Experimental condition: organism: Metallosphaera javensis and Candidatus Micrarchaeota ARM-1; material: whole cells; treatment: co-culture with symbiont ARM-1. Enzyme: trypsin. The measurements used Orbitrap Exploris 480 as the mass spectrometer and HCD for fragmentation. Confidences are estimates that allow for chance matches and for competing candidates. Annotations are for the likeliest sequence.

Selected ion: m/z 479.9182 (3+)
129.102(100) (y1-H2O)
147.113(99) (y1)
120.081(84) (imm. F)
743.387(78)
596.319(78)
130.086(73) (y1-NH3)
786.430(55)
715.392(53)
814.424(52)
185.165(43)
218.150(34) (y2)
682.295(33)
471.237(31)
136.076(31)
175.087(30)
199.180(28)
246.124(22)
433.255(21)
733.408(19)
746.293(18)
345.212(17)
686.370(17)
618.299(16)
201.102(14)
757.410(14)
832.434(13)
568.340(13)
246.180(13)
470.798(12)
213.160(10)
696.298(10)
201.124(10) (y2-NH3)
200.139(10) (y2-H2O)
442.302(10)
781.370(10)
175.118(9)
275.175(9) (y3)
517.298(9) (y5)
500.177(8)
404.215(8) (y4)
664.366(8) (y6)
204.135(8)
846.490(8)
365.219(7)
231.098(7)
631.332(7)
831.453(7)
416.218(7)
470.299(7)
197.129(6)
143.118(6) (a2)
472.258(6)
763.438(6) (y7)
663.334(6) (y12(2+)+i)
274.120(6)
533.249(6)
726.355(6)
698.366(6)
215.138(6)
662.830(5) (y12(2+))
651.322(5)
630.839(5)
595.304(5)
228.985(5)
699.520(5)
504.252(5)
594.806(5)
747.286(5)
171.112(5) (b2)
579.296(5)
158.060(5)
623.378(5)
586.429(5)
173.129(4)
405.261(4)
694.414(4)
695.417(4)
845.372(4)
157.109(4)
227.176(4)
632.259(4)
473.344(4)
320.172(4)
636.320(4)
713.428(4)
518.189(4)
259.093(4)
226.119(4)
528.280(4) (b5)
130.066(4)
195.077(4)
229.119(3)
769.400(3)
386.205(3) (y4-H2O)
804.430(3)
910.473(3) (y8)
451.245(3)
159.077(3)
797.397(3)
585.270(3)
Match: IGNDKM[+15.9949]VFIEGAK - 0.99
PTMs: oxidation on M6
Mass error: -0.4 ppm
Matched intensity: 32%
Residues whose order the peaks leave open: N3-K5
Likely also present: RYLYFAK, charge 2, m/z 480.77; its peaks: 320.172 is b2; 365.219 is y3; 433.255 is b3; 596.319 is b4; 743.387 is b5; 804.430 is y6; 814.424 is b6